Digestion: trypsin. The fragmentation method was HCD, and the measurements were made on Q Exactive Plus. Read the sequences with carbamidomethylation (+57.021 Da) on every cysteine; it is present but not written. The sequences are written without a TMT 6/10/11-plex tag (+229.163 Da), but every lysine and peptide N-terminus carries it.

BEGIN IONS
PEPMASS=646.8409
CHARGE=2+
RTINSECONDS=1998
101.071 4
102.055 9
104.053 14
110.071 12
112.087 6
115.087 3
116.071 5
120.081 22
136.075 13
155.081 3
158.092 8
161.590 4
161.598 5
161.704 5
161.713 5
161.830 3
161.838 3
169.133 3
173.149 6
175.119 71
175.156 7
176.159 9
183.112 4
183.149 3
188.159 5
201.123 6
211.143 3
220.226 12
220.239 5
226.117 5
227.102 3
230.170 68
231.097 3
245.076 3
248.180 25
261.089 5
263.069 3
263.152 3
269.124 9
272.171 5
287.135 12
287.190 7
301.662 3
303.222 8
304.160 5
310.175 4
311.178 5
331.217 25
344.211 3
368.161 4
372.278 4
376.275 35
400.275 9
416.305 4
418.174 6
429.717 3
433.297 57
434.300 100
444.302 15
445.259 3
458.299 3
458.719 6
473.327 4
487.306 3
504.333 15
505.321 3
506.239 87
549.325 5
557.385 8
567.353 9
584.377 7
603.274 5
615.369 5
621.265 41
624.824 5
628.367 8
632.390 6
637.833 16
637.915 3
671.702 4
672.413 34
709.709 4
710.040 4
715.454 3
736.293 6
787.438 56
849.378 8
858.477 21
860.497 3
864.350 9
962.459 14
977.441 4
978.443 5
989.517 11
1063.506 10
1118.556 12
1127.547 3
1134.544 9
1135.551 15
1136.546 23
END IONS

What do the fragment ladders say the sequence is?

Taking the precursor at m/z 646.8409 with its charge of 2+, we get a neutral mass of 1291.667 Da.

y ladder, starting at 19.018 for water plus a proton, read from the C-terminus:
y1 175.119: +156.101 = R
y2 304.160: +129.041 = E
y4 506.239: +202.079 = a gap consistent with A + M, or T + T
y5 621.265: +115.026 = D
y6 736.293: +115.028 = D
y7 849.378: +113.085 = L/I
y8 962.459: +113.081 = L/I
From the last y ion up to MH+: 330.22 = T with the terminal +229.16

The b ladder begins at 1.007 (a proton) and is read from the N-terminus:
b1 331.217: +330.210 = T with the terminal +229.16
b2 444.302: +113.085 = L/I
b3 557.385: +113.083 = L/I
b4 672.413: +115.028 = D
b5 787.438: +115.025 = D
b6 858.477: +71.039 = A
b7 989.517: +131.040 = M
b8 1118.556: +129.039 = E
Step from the last b ion to MH+ less water: 156.11 = R

So the match is TILDDAMER, and its mass works out to 1291.664 Da. The mass differences alone cannot distinguish L from I.

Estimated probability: 99%
Labelled peaks:
102.055,imm E
104.053,imm M
112.087,imm R-NH3
158.092,y1-NH3
175.119,y1
230.170,whole tag
261.089,internal ME
287.135,y2-NH3
303.222,a1
304.160,y2
331.217,b1
416.305,a2
418.174,y3-NH3
444.302,b2
506.239,y4
557.385,b3
621.265,y5
637.833,prec-H2O^2
672.413,b4
736.293,y6
787.438,b5
849.378,y7
858.477,b6
962.459,y8
989.517,b7
1118.556,b8